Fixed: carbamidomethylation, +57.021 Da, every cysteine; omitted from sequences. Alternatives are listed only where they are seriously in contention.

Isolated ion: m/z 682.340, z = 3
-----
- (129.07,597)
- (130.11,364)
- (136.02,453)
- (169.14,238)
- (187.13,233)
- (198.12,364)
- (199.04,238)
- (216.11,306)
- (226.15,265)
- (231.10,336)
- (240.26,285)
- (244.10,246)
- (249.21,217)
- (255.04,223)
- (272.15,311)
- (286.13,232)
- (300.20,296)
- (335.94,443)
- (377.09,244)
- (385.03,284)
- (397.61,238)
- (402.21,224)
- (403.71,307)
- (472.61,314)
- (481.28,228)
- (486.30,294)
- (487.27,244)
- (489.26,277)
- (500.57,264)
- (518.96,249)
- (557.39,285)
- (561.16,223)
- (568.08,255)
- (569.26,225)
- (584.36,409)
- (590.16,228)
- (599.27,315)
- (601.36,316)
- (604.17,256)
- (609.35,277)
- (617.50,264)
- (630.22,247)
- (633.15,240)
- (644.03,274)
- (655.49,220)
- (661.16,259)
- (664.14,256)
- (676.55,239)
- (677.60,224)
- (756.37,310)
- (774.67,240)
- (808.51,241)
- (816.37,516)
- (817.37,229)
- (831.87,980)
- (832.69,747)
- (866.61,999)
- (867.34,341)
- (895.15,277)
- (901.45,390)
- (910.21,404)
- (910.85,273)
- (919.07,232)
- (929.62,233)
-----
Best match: KSS(ph)PTRYSELGCLTLPR
Match probability: 0.85
Could also be: KSSPTRYS(ph)ELGCLTLPR 0.10
Matched intensity: 29%; Backbone bonds with an ion: 8 of 16; Protein's organism: Saccharomyces cerevisiae
Fragment matches, taking the likeliest candidate:
- 136.02: immonium Y
- 198.12: b2-H2O
- 216.11: b2
- 272.15: y2
- 300.20: y5(2+)
- 486.30: y4
- 599.27: y5
- 644.03: b11(2+)
- 676.55: precursor-H2O(3+)
- 816.37: y7
- 817.37: y7 13C
- 831.87: y14(2+)
- 866.61: y15-H3PO4(2+)
- 929.62: y8

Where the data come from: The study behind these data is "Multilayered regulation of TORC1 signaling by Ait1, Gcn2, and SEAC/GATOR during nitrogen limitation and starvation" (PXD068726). The analysed material came from Saccharomyces cerevisiae. Enzymatic digestion was performed using trypsin. The experiment used Orbitrap Fusion Lumos as its mass spectrometer. The fragment scans are low resolution (about ±0.5 m/z).